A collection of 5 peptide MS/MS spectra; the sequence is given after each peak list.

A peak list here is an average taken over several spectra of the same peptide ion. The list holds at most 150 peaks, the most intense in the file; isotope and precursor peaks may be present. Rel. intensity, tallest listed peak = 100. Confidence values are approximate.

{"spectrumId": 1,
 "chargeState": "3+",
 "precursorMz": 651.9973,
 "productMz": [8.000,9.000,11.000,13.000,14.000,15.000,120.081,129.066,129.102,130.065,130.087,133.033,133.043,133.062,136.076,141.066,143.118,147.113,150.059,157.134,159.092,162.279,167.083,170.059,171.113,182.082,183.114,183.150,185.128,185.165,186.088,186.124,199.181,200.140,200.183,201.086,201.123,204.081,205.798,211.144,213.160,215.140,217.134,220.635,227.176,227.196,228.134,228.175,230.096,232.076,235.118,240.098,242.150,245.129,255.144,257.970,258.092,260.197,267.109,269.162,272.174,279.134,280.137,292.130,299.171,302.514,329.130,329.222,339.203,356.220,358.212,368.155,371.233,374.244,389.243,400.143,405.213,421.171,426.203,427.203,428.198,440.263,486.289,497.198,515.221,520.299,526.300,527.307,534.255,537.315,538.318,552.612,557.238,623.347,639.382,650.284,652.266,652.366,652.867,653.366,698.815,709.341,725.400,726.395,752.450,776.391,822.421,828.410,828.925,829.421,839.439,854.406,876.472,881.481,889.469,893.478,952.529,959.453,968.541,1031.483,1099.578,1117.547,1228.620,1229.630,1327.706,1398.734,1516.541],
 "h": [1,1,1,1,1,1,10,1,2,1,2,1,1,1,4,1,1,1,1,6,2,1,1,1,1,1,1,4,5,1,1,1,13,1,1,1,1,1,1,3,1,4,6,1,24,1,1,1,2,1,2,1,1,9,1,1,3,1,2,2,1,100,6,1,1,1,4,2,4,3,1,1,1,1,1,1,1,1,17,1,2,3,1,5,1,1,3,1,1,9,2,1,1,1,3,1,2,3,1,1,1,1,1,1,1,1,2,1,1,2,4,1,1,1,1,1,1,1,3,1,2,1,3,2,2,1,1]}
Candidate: LANPC[+57.0215]AVEMSEIIHELK (probable)
Modified residues: carbamidomethylation on C5 | Theoretical neutral mass: 1952.9700 Da | Stretches of unproven order: L1-A2, P4-C5, S10-I12
Identified fragments: 157.134 -> a2; 185.128 -> b2; 526.300 -> y4; 639.382 -> y5; 1228.620 -> y10; 968.541 -> y8; 130.087 -> y1-NH3; 129.102 -> y1-H2O; 1229.630 -> y10+i; 1099.578 -> y9; 829.421 -> y14²⁺+2i; 1327.706 -> y11; 147.113 -> y1; 828.410 -> y14²⁺; 260.197 -> y2; 828.925 -> y14²⁺+i; 371.233 -> y3-H2O; 133.043 -> imm. C(cam); 709.341 -> b7-NH3; 255.144 -> y4-NH3²⁺; 1398.734 -> y12; 527.307 -> y4+i; 552.612 -> y14³⁺; 299.171 -> b3; 389.243 -> y3

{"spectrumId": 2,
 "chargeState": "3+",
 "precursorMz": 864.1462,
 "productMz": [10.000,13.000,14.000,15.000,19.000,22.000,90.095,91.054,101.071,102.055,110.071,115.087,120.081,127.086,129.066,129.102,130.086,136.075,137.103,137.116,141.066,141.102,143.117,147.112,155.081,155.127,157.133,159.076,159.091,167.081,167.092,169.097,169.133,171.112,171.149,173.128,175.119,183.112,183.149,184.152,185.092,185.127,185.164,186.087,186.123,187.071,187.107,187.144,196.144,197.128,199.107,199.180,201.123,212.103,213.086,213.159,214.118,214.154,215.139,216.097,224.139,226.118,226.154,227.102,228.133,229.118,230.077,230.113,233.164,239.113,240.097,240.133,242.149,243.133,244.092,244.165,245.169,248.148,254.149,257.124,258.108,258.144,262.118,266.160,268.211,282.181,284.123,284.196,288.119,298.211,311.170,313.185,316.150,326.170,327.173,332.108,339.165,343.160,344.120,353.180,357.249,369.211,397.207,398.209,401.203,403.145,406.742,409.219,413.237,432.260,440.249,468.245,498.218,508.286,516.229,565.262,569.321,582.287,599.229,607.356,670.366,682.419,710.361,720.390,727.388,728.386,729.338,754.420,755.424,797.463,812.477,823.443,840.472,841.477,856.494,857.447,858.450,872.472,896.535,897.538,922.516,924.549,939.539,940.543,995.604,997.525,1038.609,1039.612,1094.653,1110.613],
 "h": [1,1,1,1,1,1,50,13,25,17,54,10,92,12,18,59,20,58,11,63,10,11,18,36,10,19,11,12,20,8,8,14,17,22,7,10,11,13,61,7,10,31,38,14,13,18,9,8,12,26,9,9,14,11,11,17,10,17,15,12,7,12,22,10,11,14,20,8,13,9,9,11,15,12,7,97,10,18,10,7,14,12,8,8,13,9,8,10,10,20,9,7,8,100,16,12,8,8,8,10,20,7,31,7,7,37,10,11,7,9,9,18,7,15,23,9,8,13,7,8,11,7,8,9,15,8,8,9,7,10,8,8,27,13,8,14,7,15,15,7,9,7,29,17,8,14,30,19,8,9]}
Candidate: FIK[+43.0058]HTGLVVPLDAANVDTDAIIPK (probable) / [+43.0058]-FIKHTGLVVPLDAANVDTDAIIPK (outside chance)
Modified residues: carbamylation on K3 | Theoretical neutral mass: 2589.4166 Da | Stretches of unproven order: F1-K3, P10-V16, D17-I21
Identified fragments for the first candidate: 326.170 -> internal PLD; 244.165 -> y2; 120.081 -> imm. F; 129.102 -> y1-H2O; 110.071 -> imm. H; 403.145 -> internal DTDA; 147.112 -> y1; 397.207 -> internal PLDA; 1038.609 -> b9; 939.539 -> b8; 840.472 -> b7; 226.154 -> y2-H2O; 130.086 -> y1-NH3; 298.211 -> internal AII; 357.249 -> y3; 1039.612 -> b9+i; 468.245 -> internal PLDAA; 940.543 -> b8+i; 327.173 -> internal PLD+i; 727.388 -> b6; 872.472 -> y8; 258.108 -> internal DAA; 233.164 -> a2; 841.477 -> b7+i; 582.287 -> internal PLDAAN; 332.108 -> internal DTD; 670.366 -> b5; 409.219 -> internal HTGL; 288.119 -> internal TDA; 245.169 -> y2+i; 720.390 -> y21³⁺; 432.260 -> b3; 922.516 -> b8-NH3; 823.443 -> b7-NH3; 710.361 -> b6-NH3; 728.386 -> b6+i; 316.150 -> internal VDT; 569.321 -> b4; 812.477 -> a7; 413.237 -> internal DAII; 398.209 -> internal PLDA+i; 401.203 -> internal TDAI; 257.124 -> internal AAN

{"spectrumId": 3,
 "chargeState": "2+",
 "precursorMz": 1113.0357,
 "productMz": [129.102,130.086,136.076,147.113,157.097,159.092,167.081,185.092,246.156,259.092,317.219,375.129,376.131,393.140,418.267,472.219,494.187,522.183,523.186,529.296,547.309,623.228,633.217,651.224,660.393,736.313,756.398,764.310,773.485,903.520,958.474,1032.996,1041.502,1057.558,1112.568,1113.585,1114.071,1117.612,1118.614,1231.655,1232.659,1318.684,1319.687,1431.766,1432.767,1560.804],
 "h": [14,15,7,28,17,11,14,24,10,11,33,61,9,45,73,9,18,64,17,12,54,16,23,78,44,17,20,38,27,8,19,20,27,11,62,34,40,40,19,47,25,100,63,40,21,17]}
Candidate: [+45.9877]-AAPSYEELSNSQELLETGIK (secure)
Modified residues: methylthio (MMTS) blocking on the N-terminus | Theoretical neutral mass: 2224.0569 Da | Stretches of unproven order: A1-E6, S11-L14, G18-I19
Identified fragments: 1318.684 -> y12; 418.267 -> y4; 1319.687 -> y12+i; 547.309 -> y5; 1231.655 -> y11; 660.393 -> y6; 1431.766 -> y13; 1117.612 -> y10; 317.219 -> y3; 147.113 -> y1; 1232.659 -> y11+i; 185.092 -> internal PS; 1432.767 -> y13+i; 1118.614 -> y10+i; 1560.804 -> y14; 157.097 -> internal PS-CO; 130.086 -> y1-NH3; 167.081 -> internal PS-H2O; 129.102 -> y1-H2O; 529.296 -> y5-H2O; 259.092 -> internal EE; 136.076 -> imm. Y

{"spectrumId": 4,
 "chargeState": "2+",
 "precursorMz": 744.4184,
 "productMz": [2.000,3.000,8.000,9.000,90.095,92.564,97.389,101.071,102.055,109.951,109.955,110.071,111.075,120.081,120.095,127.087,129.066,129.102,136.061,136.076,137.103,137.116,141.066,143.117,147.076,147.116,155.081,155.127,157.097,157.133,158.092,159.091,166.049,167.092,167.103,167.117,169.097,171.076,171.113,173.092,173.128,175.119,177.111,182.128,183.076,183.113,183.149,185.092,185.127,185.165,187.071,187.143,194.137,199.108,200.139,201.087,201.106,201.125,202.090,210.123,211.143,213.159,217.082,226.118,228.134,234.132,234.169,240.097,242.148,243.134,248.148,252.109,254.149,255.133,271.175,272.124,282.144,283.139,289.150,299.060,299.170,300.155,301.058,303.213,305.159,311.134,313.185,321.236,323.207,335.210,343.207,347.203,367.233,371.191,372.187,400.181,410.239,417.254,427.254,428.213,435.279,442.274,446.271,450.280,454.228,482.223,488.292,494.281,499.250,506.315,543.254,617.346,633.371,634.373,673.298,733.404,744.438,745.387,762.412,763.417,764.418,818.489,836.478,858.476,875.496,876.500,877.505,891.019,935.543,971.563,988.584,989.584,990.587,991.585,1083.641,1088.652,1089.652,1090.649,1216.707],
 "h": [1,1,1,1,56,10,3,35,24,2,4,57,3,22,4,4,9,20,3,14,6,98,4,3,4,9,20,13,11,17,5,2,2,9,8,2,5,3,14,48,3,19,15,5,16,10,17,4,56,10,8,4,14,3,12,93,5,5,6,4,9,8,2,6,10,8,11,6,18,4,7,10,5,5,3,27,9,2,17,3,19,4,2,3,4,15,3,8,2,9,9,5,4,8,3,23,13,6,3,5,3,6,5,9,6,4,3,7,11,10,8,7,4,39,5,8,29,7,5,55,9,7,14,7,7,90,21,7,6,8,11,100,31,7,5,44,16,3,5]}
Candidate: AEAQVIIEQANK[+8.0142]R[+10.0083] (secure)
Modified residues: a heavy SILAC label on K12 and a heavy SILAC label on R13 | Theoretical neutral mass: 1486.8223 Da | Stretches of unproven order: A1-E2
Identified fragments: 989.584 -> y8; 201.087 -> b2; 876.500 -> y7; 185.127 -> y1; 763.417 -> y6; 173.092 -> a2; 1088.652 -> y9; 634.373 -> y5; 101.071 -> imm. Q; 990.587 -> y8+i; 272.124 -> b3; 102.055 -> imm. E; 400.181 -> b4; 877.505 -> y7+i; 299.170 -> internal AQV; 183.076 -> b2-H2O; 1089.652 -> y9+i; 200.139 -> internal QV-CO; 499.250 -> b5; 506.315 -> y4; 228.134 -> internal QV; 185.165 -> internal VI-CO; 764.418 -> y6+i; 321.236 -> y2; 371.191 -> internal IEQ; 213.159 -> internal VI; 617.346 -> y5-NH3; 991.585 -> y8+2i; 202.090 -> b2+i; 1216.707 -> y10; 428.213 -> internal EAQV; 482.223 -> b5-NH3; 243.134 -> internal IE; 435.279 -> y3; 1090.649 -> y9+2i; 372.187 -> a4; 167.117 -> y1-H2O

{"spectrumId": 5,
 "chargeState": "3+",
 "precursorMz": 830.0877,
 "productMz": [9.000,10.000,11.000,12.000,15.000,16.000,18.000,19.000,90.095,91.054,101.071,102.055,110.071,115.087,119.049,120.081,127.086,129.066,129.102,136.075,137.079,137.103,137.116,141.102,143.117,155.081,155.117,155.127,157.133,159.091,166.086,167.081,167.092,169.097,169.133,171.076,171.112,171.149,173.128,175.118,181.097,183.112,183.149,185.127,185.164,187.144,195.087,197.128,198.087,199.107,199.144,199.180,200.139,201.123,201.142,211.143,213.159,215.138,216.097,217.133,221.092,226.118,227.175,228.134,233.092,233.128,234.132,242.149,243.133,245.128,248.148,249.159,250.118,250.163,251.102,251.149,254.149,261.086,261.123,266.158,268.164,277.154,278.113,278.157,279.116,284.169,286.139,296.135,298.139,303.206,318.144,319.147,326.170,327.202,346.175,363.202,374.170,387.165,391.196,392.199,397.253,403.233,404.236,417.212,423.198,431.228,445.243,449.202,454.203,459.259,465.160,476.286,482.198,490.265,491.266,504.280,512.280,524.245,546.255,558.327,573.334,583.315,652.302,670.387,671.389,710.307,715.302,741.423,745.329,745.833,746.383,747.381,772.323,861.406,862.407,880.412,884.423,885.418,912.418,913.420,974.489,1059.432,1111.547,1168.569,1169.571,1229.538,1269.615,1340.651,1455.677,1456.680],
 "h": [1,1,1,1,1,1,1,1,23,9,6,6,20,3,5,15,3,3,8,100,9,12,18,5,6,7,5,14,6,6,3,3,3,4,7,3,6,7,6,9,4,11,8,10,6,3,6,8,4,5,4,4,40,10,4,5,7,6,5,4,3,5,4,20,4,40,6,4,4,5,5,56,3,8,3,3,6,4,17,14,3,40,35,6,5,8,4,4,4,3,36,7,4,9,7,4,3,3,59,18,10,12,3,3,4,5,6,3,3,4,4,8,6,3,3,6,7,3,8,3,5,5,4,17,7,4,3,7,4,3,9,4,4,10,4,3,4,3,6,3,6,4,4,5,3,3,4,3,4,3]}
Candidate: LYNIVPYGIDATGHIDYADLEK[+8.0142] (secure)
Modified residues: a heavy SILAC label on K22 | Theoretical neutral mass: 2487.2413 Da | Stretches of unproven order: L1-Y2, V5-I9
Identified fragments: 136.075 -> imm. Y; 391.196 -> b3; 249.159 -> a2; 277.154 -> b2; 318.144 -> internal PYG; 110.071 -> imm. H; 137.116 -> y1-H2O; 392.199 -> b3+i; 155.127 -> y1; 266.158 -> y2-H2O; 861.406 -> y7; 397.253 -> y3; 746.383 -> y6; 137.079 -> imm. Y+i; 327.202 -> internal NIV; 250.163 -> a2+i; 476.286 -> a4; 284.169 -> y2; 546.255 -> internal PYGID; 512.280 -> y4; 319.147 -> internal PYG+i; 278.157 -> b2+i; 974.489 -> y8; 504.280 -> b4; 102.055 -> imm. E; 1168.569 -> y10; 583.315 -> y5; 431.228 -> internal PYGI; 862.407 -> y7+i; 286.139 -> internal GID; 296.135 -> internal TGH; 1455.677 -> y13; 1269.615 -> y11; 363.202 -> a3; 423.198 -> internal GHID; 747.381 -> y6+i; 1111.547 -> y9; 465.160 -> internal DYAD; 1169.571 -> y10+i; 449.202 -> internal YGID; 1340.651 -> y12; 417.212 -> internal VPYG; 1456.680 -> y13+i; 490.265 -> internal YNIV; 374.170 -> b3-NH3

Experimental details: Sample origin: Escherichia coli. Fragmentation = HCD.